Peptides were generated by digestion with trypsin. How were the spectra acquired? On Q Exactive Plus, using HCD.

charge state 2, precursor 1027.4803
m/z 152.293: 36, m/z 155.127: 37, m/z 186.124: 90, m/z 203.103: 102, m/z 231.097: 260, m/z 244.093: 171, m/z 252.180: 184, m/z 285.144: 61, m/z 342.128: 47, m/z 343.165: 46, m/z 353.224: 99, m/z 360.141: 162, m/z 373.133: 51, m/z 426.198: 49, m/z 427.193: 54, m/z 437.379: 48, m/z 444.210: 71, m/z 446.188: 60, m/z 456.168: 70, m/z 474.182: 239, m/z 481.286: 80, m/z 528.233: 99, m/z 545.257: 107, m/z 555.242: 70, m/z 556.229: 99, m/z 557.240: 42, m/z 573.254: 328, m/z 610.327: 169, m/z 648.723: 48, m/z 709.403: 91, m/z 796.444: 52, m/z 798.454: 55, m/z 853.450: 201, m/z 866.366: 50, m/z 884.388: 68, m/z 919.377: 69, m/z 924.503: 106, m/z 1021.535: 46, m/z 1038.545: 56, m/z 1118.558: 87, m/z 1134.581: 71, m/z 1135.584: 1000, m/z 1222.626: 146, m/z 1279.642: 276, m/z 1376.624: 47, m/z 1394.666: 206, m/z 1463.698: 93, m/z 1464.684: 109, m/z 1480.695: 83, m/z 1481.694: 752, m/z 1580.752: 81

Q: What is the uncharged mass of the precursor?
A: Neutral mass: 2052.946 Da; formula: (m/z − 1.00728) × 2.

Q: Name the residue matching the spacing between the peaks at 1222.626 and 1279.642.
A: The match is glycine (G): gap 57.016, residue mass 57.021.

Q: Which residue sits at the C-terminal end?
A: K, that is, lysine.

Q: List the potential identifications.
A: TEENVSDGSPNAGSVEQTPK(+8) 0.99

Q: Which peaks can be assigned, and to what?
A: 1135.584 [y11], 1481.694 [y15], 573.254 [b5], 1279.642 [y13], 231.097 [b2], 474.182 [b4], 1394.666 [y14], 853.450 [y8], 252.180 [y2], 244.093 [internal EN], 610.327 [y5], 360.141 [b3], 1222.626 [y12], 1464.684 [y15-NH3], 545.257 [a5], 924.503 [y9], 203.103 [a2], 353.224 [y3], 556.229 [b5-NH3], 1463.698 [y15-H2O], 709.403 [y6], 1118.558 [y11-NH3], 1580.752 [y16], 481.286 [y4], 444.210 [internal SVEQ], 555.242 [b5-H2O], 456.168 [b4-H2O], 919.377 [b9], 446.188 [a4], 1038.545 [y10], 427.193 [internal PNAGS], 796.444 [y7], 342.128 [b3-H2O], 155.127 [y1]

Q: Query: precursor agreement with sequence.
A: Taking 1027.4736 as the calculated m/z, the error equals +6.5 ppm.

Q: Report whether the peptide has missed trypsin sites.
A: None.